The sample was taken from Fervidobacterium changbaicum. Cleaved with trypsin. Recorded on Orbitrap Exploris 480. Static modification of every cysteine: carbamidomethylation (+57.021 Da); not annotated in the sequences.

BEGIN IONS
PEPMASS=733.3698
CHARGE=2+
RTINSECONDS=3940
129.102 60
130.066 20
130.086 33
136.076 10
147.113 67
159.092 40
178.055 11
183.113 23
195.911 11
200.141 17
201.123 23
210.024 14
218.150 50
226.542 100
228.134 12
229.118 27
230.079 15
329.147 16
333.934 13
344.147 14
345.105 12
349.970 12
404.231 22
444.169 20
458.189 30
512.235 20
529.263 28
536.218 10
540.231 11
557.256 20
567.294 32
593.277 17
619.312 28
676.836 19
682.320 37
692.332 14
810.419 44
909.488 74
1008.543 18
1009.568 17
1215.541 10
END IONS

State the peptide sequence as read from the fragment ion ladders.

For precursor m/z 733.3698 and charge 2+: neutral mass 1464.725 Da.

The y ladder begins at 19.018 (water plus a proton) and is read from the C-terminus:
y1 147.113: +128.095 = K
y2 218.150: +71.037 = A
y3 404.231: +186.081 = W
y4 567.294: +163.063 = Y
y5 682.320: +115.026 = D
y6 810.419: +128.099 = K
y7 909.488: +99.069 = V
y8 1008.543: +99.055 = V
Last y ion to whole peptide (MH+): 457.19 = a gap of unknown composition

b ions read from the N-terminal end; the starting point is a proton (1.007):
b2 229.118: +228.111 = a gap consistent with D + L/I, or E + V, or M + P
b3 344.147: +115.029 = D
b4 458.189: +114.042 = N
b5 557.256: +99.067 = V

Partial sequence: [gap 228.111]DNVVKDYWAK.

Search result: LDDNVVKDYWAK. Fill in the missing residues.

LD accounts for the 228.111 gap (calc. 228.111).
Whole peptide: calculated 1464.725 Da, measured 1464.725.

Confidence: 0.99
Assignments:
| m/z | ion |
|---|---|
| 909.488 | y7 |
| 147.113 | y1 |
| 129.102 | y1-H2O |
| 218.150 | y2 |
| 810.419 | y6 |
| 159.092 | imm(W) |
| 682.320 | y5 |
| 130.086 | y1-NH3 |
| 567.294 | y4 |
| 458.189 | b4 |
| 529.263 | a5 |
| 619.312 | y10^2 |
| 229.118 | b2 |
| 201.123 | a2 |
| 404.231 | y3 |
| 557.256 | b5 |
| 676.836 | y11^2 |
| 1008.543 | y8 |
| 200.141 | y2-H2O |
| 329.147 | int. DNV |
| 230.079 | int. DN |
| 344.147 | b3 |
| 345.105 | int. DDN |
| 540.231 | b5-NH3 |
| 136.076 | imm(Y) |
| 536.218 | int. DYWA |